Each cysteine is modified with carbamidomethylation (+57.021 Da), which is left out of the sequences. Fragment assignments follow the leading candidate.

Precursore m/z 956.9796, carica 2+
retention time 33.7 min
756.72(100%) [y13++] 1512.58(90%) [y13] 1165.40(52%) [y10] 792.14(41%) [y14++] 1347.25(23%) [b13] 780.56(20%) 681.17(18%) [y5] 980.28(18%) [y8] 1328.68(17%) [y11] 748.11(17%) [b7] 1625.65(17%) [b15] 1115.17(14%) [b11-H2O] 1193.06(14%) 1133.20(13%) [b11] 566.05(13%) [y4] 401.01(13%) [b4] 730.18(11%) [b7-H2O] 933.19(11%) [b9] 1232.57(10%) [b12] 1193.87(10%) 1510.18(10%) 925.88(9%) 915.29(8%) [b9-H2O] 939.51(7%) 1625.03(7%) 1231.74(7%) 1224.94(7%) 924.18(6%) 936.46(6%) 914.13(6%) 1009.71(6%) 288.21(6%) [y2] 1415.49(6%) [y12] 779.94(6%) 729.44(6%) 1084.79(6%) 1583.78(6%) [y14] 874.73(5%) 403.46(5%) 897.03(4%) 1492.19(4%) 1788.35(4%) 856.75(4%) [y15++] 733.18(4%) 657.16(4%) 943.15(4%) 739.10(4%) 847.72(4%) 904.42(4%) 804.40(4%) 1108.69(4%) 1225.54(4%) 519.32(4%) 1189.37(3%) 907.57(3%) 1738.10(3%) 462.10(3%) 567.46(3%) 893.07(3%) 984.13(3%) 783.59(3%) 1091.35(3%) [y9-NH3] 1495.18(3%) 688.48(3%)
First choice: LSEAPSYGQSIVDYDIR
ID confidence: 0.99
Other contenders: none
Modifications: none | Chemical formula: C84H129N21O30 | Bonds covered: 11 of 16 | From protein: Sporulation initiation inhibitor protein Soj (C8U37_11312, A0A2T5IIF2) | Residues: 219-235 | Species: Trichococcus patagoniensis | Neutral mass: 1911.945 Da | Order not shown by the fragments: L1-S2, G8-Q9, S10-I11, Y14-D15, I16-R17

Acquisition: Sampled organism(s): Trichococcus patagoniensis. The sample: strain: DSM 18806T; material: cells; treatment: growth at 0 °C; extract: French press lysate, in-gel tryptic digest; fraction: gel slice d. Proteins were proteolysed with trypsin. Fragmentation was carried out by CID, with LTQ Orbitrap as the instrument. Low-resolution MS/MS; allow 0.5 m/z on fragment masses.